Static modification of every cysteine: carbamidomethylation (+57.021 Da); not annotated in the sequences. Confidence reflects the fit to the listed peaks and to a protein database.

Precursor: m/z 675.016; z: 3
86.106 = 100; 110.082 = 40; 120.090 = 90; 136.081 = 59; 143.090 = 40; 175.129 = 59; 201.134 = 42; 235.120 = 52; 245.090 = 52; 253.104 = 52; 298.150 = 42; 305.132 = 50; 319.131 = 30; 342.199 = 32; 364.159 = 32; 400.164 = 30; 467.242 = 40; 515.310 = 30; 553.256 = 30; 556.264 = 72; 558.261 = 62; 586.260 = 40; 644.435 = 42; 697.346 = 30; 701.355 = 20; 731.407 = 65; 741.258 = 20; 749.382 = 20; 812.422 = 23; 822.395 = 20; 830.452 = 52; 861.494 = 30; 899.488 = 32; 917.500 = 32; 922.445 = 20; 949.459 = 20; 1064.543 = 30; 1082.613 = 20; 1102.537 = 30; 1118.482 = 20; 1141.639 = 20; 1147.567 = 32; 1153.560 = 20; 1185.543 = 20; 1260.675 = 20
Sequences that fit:
1. ILDEDLIM(+15.99)FSVSENLIR [99%]
Modified residues: oxidation on M8
Formula: C89H147N21O30S
Monoisotopic mass: 2022.0343 Da
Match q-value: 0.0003
Measured neutral mass: 2022.026 Da
Residues whose order the peaks leave open: I1-D3, E4-D5, S12-E13, N14-R17
Assignments: 342.20 [b3+]; 515.31 [y4+]; 558.26 [a5+]; 586.26 [b5+]; 731.41 [y6+]; 812.42 [b7+]; 830.45 [y7+]; 899.49 [y8-H2O+]; 917.50 [y8+]; 1064.54 [y9+]; 1260.68 [y11-CH4SO+]

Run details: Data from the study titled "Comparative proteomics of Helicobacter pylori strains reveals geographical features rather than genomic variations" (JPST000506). Sample details: organism: Helicobacter pylori. Protein cleavage by trypsin.